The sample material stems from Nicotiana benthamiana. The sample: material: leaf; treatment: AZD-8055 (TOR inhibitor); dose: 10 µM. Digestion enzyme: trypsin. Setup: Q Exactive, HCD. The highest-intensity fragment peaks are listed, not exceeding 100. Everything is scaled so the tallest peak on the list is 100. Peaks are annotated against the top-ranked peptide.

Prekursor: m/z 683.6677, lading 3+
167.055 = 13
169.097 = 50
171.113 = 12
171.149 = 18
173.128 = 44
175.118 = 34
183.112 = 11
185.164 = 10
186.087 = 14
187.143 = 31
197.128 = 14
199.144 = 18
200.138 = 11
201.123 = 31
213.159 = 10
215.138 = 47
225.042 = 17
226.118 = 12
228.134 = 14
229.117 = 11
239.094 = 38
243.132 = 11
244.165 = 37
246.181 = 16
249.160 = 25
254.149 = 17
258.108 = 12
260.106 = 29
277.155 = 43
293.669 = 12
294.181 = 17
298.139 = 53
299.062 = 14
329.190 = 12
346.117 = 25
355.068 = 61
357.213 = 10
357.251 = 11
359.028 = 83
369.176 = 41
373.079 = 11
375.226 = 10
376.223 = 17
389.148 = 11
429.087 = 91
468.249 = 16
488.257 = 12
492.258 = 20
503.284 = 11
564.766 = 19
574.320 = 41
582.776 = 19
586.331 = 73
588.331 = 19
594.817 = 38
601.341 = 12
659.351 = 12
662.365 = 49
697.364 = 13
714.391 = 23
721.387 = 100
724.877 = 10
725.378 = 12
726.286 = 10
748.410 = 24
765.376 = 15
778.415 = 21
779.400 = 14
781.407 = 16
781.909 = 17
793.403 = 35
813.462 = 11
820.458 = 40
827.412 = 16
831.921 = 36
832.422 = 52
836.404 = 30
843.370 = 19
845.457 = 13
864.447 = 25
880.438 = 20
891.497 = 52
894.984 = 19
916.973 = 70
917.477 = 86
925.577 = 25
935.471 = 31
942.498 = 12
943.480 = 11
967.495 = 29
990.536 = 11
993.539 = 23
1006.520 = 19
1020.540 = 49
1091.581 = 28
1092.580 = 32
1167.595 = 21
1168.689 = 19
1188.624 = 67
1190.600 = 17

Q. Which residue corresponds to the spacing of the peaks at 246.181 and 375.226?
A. They sit 129.045 apart, and that matches glutamate (E) (residue mass 129.043).

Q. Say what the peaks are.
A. 246.181 y(2), 375.226 y(3), 503.284 y(4), 574.320 y(5), 721.387 y(6), 820.458 y(7), 891.497 y(8), 1020.540 y(9), 1091.581 y(10), 1188.624 y(11), 594.817 y(11)²⁺, 186.087 b(2), 346.117 b(3), 357.213 y(3)-H2O, 843.370 b(8)-H2O, 1092.580 y(10) iso1

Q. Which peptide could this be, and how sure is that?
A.
  ANC[+57.0215]IDSTVPAEAVFAQEVK [0.99]

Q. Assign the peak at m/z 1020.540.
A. The peak at m/z 1020.540 comes from y(9), that is, the last 9 residues (EAVFAQEVK), charge 1+.

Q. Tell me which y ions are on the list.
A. y2, y3, y4, y5, y6, y7, y8, y9, y10 and y11.

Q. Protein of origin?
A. Mediator of RNA polymerase II transcription subunit 36a-like (LOC104225275, A0A1U7W5N2, Nicotiana sylvestris), residues 257 to 275; it is shared, with other genes numbering 2.